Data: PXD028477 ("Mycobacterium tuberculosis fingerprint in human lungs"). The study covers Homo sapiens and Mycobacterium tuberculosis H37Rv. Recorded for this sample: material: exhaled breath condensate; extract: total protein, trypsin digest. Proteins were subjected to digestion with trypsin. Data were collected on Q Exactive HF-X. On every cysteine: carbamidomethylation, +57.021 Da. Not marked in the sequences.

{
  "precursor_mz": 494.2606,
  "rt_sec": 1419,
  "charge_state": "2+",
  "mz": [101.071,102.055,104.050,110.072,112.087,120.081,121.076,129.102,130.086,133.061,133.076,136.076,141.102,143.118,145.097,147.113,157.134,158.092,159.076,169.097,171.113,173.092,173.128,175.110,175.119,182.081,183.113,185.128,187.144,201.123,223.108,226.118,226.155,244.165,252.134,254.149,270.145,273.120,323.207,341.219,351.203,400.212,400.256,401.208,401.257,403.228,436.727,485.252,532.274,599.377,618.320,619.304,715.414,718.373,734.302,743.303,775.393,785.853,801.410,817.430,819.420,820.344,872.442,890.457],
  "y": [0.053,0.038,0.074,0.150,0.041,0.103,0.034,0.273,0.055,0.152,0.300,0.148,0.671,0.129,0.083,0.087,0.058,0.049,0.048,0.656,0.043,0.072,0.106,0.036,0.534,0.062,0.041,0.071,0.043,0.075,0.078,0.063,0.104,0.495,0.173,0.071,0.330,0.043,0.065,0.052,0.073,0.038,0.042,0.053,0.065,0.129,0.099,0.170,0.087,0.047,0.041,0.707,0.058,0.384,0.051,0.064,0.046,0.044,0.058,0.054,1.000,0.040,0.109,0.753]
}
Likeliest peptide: PATVSELDR (99%)
Molecular formula: C41H70N12O16
Mass error: +3.4 ppm
Share of listed intensity explained: 66%
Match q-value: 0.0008
Source protein: Small ribosomal subunit protein bS6 (rpsF, P9WH31)
Location: 69-77
Protein's organism: Mycobacterium tuberculosis
Specificity: one end was not made by the enzyme
Marked peaks: 819.420 y7, 890.457 y8, 619.304 y5, 141.102 a2, 169.097 b2, 175.119 y1, 718.373 y6, 270.145 b3, 252.134 b3-H2O, 485.252 precursor-H2O 2+, 403.228 y3, 872.442 y8-H2O, 173.128 internal-TV-CO, 436.727 y8-H2O 2+, 532.274 y4, 145.097 internal-AT-CO, 201.123 internal-TV, 351.203 b4-H2O, 173.092 internal-AT, 801.410 y7-H2O, 401.208 y7-H2O 2+, 158.092 y1-NH3, 273.120 y2-NH3, 183.113 internal-TV-H2O, 112.087 imm. R-NH3, 102.055 imm. E